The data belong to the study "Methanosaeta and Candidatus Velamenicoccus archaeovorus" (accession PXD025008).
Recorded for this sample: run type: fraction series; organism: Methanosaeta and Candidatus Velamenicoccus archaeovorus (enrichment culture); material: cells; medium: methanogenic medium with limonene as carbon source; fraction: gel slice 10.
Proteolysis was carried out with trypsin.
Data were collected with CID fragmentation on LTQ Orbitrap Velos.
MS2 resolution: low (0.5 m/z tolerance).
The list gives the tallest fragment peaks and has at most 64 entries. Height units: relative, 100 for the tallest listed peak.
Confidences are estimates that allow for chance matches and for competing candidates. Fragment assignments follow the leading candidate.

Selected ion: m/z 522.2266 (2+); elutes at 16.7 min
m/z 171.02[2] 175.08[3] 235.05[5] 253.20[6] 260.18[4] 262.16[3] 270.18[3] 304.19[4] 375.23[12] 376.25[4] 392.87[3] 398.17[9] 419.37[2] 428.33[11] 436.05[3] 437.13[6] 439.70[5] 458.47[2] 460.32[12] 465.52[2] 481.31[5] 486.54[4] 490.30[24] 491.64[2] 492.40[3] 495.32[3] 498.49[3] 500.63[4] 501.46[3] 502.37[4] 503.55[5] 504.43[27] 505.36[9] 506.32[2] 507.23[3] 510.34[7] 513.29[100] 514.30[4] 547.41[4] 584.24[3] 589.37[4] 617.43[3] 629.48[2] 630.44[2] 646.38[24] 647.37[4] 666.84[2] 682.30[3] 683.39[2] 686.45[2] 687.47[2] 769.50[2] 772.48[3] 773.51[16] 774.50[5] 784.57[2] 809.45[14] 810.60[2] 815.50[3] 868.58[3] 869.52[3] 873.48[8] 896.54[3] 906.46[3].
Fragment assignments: 175.08 (y(1)), 304.19 (y(2)), 460.32 (y(4)), 589.37 (y(5)), 646.38 (y(6)), 809.45 (y(7)), 896.54 (y(8)), 235.05 (b(2)), 398.17 (b(3)), 584.24 (b(5)), 437.13 (b(4)-18), 513.29 (precursor-18^2), 647.37 (y(6) isotope), 810.60 (y(7) isotope)
Rank 1: M[+15.9949]SYGEGVER
Posterior probability: 99%
Not ruled out: -
Modifications: oxidation on M1
Precursor error: -0.3 ppm
Cleavages seen: 7 of 8
Residues the ladder does not order: G6-V7